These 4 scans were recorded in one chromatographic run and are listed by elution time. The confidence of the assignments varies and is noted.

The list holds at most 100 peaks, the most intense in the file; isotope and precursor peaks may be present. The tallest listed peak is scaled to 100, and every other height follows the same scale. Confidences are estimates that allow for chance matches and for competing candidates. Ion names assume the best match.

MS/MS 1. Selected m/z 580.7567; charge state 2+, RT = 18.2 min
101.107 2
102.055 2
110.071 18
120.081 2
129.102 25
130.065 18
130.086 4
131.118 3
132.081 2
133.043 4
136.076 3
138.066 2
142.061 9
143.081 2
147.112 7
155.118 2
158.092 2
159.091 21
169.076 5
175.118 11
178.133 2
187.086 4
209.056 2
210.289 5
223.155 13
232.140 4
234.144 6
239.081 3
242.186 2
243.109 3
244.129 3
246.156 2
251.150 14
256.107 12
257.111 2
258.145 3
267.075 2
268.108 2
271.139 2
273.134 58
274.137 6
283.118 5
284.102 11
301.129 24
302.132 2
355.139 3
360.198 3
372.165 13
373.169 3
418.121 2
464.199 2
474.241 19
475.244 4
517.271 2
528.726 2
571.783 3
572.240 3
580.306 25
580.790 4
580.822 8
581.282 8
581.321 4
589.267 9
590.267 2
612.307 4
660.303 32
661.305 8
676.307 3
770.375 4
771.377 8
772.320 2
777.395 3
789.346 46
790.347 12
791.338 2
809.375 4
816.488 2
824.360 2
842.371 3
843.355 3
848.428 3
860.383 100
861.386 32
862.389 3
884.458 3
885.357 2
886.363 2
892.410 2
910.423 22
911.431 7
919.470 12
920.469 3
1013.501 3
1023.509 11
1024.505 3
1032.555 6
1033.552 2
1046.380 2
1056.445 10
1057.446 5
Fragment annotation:
y8: 860.383
a2: 273.134
y7: 789.346
y6: 660.303
y8+i: 861.386
b2: 301.129
W immonium: 159.091
y4: 474.241
b3: 372.165
y7+i: 790.347
b2-17: 284.102
y1: 175.118
y6+i: 661.305
a2+i: 274.137
b2-18: 283.118
y2: 232.140
y4+i: 475.244
y8-17: 843.355
y3: 360.198
NQ internal: 243.109
precursor-17^2: 572.240
b3-17: 355.139
y8-18: 842.371
y8+2i: 862.389
b3+i: 373.169
b2+i: 302.132
E immonium: 102.055
y1-17: 158.092
y7-17: 772.320
First choice: NWAEGD[Methyl]NQGR [about even, 45%]; alternatively NWAE[Methyl]GDNQGR [less likely, 10%]; alternatively other [about even, 45%]
The fragments leave the site open.

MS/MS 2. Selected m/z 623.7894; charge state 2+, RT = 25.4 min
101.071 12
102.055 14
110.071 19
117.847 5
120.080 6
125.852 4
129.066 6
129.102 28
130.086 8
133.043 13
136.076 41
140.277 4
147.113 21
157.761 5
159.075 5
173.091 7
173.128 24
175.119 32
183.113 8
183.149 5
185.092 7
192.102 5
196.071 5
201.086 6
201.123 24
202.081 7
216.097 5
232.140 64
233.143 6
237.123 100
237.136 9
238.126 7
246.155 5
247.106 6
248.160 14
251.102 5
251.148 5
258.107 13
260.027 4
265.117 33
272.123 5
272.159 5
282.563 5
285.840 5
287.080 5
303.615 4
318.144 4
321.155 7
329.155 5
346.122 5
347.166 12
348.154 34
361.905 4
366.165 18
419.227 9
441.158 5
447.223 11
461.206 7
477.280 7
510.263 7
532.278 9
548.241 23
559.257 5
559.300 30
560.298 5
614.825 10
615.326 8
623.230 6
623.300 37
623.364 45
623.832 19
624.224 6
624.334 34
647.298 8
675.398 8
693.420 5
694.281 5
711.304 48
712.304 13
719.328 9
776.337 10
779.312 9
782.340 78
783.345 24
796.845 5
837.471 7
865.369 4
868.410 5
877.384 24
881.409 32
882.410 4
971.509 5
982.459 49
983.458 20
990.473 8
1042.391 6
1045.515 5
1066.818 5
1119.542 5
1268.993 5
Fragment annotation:
a2: 237.123
y7: 782.340
y2: 232.140
y9: 982.459
y6: 711.304
Y immonium: 136.076
b3-18: 348.154
b2: 265.117
y8: 881.409
y1: 175.119
y7+i: 783.345
TV-28 internal: 173.128
TV internal: 201.123
y5: 548.241
y9+i: 983.458
b3: 366.165
y6+i: 712.304
y3: 347.166
b4-18: 447.223
TV-18 internal: 183.113
SN internal: 202.081
a2+i: 238.126
y4: 461.206
b2-18: 247.106
y2+i: 233.143
y3-18: 329.155
YS internal: 251.102
TVA internal: 272.159
y6-17: 694.281
y8+i: 882.410
First choice: TYTVAYSNN[Deamidated]GR [almost certain, 98%]

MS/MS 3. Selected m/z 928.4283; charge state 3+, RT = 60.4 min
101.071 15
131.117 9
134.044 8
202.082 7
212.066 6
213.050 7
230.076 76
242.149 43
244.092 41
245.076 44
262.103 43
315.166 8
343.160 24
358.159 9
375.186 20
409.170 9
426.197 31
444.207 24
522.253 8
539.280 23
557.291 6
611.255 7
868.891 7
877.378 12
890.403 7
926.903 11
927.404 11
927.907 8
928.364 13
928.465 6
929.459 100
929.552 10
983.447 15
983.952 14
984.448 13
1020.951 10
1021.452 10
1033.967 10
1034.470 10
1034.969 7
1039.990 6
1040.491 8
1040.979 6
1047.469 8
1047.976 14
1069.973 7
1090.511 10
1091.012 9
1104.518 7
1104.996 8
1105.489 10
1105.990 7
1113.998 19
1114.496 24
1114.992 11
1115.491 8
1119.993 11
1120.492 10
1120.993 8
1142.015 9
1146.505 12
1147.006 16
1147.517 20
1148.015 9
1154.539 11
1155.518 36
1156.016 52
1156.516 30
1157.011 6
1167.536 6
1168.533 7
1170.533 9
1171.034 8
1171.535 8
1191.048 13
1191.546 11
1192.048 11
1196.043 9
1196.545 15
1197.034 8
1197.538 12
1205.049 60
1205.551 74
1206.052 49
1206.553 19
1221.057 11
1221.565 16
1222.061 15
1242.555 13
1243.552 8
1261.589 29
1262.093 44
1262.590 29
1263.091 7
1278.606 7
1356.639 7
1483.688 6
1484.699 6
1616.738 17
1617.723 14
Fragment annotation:
b2: 230.076
b22^2+i: 1205.551
b22^2: 1205.049
b21^2+i: 1156.016
b22^2+2i: 1206.052
y2-17: 245.076
b23^2+i: 1262.093
LQ internal: 242.149
y2: 262.103
y2-18: 244.092
b21^2: 1155.518
b4-18: 426.197
b21^2+2i: 1156.516
b23^2+2i: 1262.590
b23^2: 1261.589
b3: 343.160
b4: 444.207
y20^2+i: 1114.496
b5-18: 539.280
b21-18^2+2i: 1147.517
y3: 375.186
y20^2: 1113.998
b22^2+3i: 1206.553
y15: 1616.738
b21-18^2+i: 1147.006
y22^2+i: 1221.565
b22-17^2: 1196.545
y22^2+2i: 1222.061
Q immonium: 101.071
b21-18^2: 1146.505
y20^2+2i: 1114.992
b20^2: 1119.993
y22^2: 1221.057
y20-18^2+i: 1105.489
y19^2: 1020.951
b20^2+i: 1120.492
y19^2+i: 1021.452
b22-18^2: 1196.043
b21-18^2+3i: 1148.015
y21^2: 1170.533
y3-17: 358.159
y21^2+i: 1171.034
y21^2+2i: 1171.535
y1: 134.044
y20^2+3i: 1115.491
b20^2+2i: 1120.993
a3: 315.166
y20-18^2: 1104.996
y20-18^2+2i: 1105.990
b23^2+3i: 1263.091
b2-17: 213.050
b10+i: 1168.533
a2: 202.082
y16-17^2: 868.891
b10: 1167.536
b21^2+3i: 1157.011
b2-18: 212.066
b5: 557.291
First choice: DNLTLWTADHPSEEADRGETAVLQD [almost certain, 99%]

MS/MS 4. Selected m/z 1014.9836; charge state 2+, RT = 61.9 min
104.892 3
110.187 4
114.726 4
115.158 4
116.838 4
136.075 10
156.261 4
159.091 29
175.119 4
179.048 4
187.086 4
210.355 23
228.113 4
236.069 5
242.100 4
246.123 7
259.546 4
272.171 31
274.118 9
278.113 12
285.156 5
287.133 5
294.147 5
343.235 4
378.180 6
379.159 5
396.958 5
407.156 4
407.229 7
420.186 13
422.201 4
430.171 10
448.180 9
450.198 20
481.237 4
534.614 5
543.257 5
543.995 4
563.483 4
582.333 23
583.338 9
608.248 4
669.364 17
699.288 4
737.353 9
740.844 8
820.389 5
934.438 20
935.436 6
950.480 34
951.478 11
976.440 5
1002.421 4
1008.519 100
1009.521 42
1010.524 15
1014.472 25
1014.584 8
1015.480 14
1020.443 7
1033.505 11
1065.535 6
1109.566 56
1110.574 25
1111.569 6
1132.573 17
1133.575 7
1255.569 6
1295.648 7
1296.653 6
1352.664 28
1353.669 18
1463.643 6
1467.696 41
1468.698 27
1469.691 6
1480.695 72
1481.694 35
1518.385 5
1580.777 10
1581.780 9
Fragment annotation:
y9: 1008.519
y10: 1109.566
y9+i: 1009.521
y13: 1467.696
y2: 272.171
W immonium: 159.091
y12: 1352.664
y13+i: 1468.698
y10+i: 1110.574
precursor^2: 1014.472
y5: 582.333
y12+i: 1353.669
y6: 669.364
y9+2i: 1010.524
a4: 420.186
b4-18: 430.171
y14: 1580.777
SW internal: 274.118
y5+i: 583.338
b4: 448.180
y14+i: 1581.780
b9: 1020.443
y11: 1295.648
SW-28 internal: 246.123
y10+2i: 1111.569
y13+2i: 1469.691
y11+i: 1296.653
b5-18: 543.257
b9-18: 1002.421
y1: 175.119
First choice: SSSWIDGWTPNQSPNVPR selected as M+1 [almost certain, 99%]

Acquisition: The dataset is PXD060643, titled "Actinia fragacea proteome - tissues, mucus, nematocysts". Species of origin: Actinia fragacea. Proteins were subjected to digestion with trypsin. The experiment used Q Exactive HF as its mass spectrometer.